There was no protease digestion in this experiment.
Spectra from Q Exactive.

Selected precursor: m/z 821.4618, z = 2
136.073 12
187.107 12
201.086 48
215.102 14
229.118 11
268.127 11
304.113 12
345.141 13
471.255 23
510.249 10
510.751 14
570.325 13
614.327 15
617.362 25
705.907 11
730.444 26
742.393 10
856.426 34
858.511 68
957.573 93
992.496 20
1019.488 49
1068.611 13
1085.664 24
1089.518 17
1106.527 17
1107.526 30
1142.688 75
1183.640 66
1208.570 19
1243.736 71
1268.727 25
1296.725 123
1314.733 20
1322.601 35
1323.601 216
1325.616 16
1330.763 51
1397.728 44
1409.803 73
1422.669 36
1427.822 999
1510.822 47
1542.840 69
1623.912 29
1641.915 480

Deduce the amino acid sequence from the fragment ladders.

From precursor m/z 821.4618 and charge 2+, the neutral mass comes to 1640.909 Da.

y series, reading in from the C-terminus, initial value water plus a proton (19.018):
y(n) 617.362: +598.344 = a gap of unknown composition
y(n) 730.444: +113.082 = L/I
y(n) 858.511: +128.067 = Q
y(n) 957.573: +99.062 = V
y(n) 1085.664: +128.091 = K
y(n) 1142.688: +57.024 = G
y(n) 1243.736: +101.048 = T
y(n) 1330.763: +87.027 = S
y(n) 1427.822: +97.059 = P
y(n) 1542.840: +115.018 = D
From the final y ion to the whole peptide (MH+): 99.08 = V

b fragments, read from the N-terminus, starting with one proton (1.007):
b2 215.102: +214.095 = a gap, perhaps D + V
b(n) 1397.728: +1182.626 = a gap of unknown composition
b(n) 1510.822: +113.094 = L/I
The whole peptide (MH+ - H2O) lies 113.08 above the last b ion, matching L/I

The complement of y 617.362 lies 372.17 from b 1397.728: tentatively W + W

The steps fix VDPSTGKVQL[372.17]LL, where a mass stands for residues that they leave open. L is written for L/I.

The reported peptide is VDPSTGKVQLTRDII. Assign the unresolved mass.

TRD weighs 372.176, for the gap of 372.17.
Its calculated mass is 1640.910 Da, and the precursor gives 1640.909.

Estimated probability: 0.99
Identified fragments:
617.362: y5
730.444: y6
858.511: y7
957.573: y8
1085.664: y9
1142.688: y10
1243.736: y11
1330.763: y12
1427.822: y13
1542.840: y14
215.102: b2
1397.728: b13
1510.822: b14
1409.803: y13-H2O
705.907: y13-NH3++
187.107: a2
1641.915: parent
229.118: internal-DI
471.255: internal-PSTGK
570.325: internal-PSTGKV